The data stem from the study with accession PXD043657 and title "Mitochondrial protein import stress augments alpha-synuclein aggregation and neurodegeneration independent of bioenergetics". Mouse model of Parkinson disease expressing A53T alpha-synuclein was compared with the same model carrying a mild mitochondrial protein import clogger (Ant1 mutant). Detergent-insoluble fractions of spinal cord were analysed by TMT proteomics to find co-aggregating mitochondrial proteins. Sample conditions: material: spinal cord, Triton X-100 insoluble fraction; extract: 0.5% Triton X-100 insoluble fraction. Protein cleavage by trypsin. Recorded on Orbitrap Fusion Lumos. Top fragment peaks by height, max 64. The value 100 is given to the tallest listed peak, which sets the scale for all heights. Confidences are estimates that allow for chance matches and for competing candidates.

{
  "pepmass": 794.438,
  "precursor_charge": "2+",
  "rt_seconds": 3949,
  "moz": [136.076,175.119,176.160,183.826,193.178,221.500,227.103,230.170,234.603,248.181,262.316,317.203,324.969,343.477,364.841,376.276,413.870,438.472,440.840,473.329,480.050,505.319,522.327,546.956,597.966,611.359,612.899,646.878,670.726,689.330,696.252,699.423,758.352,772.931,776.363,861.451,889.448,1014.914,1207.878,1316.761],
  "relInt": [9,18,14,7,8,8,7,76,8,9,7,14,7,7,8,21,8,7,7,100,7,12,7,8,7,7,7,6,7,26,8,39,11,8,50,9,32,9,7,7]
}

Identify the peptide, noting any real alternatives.
* [TMT6plex]-SENESLPEPK[TMT6plex] [very strong]

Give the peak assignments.
227.103 -> internal PE, 230.170 -> intact tag, 317.203 -> b1, 376.276 -> y1, 473.329 -> y2, 689.330 -> b4, 699.423 -> y4, 758.352 -> b5-H2O, 776.363 -> b5, 861.451 -> a6, 889.448 -> b6